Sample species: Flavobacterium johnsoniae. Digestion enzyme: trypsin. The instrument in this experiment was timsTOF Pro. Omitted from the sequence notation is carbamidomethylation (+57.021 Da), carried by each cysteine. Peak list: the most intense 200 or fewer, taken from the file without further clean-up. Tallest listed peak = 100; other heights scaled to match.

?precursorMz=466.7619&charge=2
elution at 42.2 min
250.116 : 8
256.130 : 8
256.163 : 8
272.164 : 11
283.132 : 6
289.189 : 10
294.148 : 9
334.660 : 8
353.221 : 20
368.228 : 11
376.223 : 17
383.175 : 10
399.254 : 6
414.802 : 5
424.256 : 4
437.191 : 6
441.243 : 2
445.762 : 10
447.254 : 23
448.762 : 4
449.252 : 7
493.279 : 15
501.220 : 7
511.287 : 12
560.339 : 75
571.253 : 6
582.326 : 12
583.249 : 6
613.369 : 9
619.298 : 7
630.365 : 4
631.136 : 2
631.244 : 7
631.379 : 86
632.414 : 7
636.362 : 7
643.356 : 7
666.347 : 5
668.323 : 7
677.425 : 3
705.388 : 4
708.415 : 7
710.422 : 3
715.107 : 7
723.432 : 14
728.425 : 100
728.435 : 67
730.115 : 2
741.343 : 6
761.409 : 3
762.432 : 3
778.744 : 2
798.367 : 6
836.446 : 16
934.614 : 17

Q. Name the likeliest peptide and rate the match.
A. GFPAIASAAK 99%

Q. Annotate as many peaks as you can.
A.
y(7): 631.379
y(6): 560.339
y(8): 728.435
y(5): 447.254
internal PAIA: 353.221
y(4): 376.223
internal PAIASA: 511.287
y(3)-NH3: 272.164
y(3): 289.189
y(7)-H2O: 613.369
y(8)-H2O: 710.422

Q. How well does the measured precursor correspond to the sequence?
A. From the calculated m/z, 466.7636, an error of -3.7 ppm follows.

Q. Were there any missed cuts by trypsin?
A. None present.